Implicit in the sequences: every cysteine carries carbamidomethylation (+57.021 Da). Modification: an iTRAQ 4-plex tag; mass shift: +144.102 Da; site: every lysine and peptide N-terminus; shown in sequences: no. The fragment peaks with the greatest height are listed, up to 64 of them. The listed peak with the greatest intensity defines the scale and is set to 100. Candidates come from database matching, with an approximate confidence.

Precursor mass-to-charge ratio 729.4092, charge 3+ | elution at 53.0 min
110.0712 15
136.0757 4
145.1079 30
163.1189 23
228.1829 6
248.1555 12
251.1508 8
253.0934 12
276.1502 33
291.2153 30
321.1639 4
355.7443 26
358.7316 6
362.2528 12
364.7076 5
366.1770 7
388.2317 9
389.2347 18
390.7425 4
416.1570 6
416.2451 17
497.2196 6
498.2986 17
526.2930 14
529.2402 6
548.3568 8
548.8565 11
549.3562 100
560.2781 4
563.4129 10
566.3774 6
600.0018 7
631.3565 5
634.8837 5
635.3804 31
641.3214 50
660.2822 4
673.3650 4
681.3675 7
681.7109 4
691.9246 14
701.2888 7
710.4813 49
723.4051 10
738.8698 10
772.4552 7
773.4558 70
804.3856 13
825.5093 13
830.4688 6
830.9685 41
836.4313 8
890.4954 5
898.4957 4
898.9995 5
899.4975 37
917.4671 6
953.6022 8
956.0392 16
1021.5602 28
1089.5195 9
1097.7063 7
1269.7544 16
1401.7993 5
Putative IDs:
- MLHDYIGDKDFKK - very strong, 99%
PTMs: only the fixed ones
Chemical formula: C89[13C]12H160N22[15N]4O25S
Precursor mass error: +0.2 ppm
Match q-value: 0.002
Explained peaks:
549.36  y5 2+
773.46  y9 2+
641.32  b4
710.48  y3
830.97  y10 2+
899.50  y11 2+
276.15  b1
635.38  y7 2+
145.11  tag ion
291.22  y1
355.74  y3 2+
389.23  b2
498.30  a3
1269.75  y7
956.04  y12 2+
110.07  Imm-H
526.29  b3
691.92  y8 2+
825.51  y4
804.39  b5
248.16  a1
253.09  int(HD)
738.87  b10 2+
723.41  parent-H2O 3+
563.41  y2
1089.52  b8
388.23  int(DK)
251.15  int(LH)
1097.71  y5
681.37  b9 2+
366.18  int(LHD)
600.00  y11 3+
529.24  int(LHDY)
917.47  b6
416.16  int(HDY)
890.50  y11-H2O 2+
136.08  Imm-Y
560.28  int(GDKD)
321.16  b4 2+

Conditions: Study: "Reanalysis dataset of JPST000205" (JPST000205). The analysed material came from Homo sapiens. Sample conditions: strain: HCT116; material: cells; health: colorectal cancer; itraq mix: metastatic clone (116, 117) vs non-metastatic parent clone (114, 115). Proteins were cut into peptides with trypsin. Data were collected on LTQ Orbitrap Velos.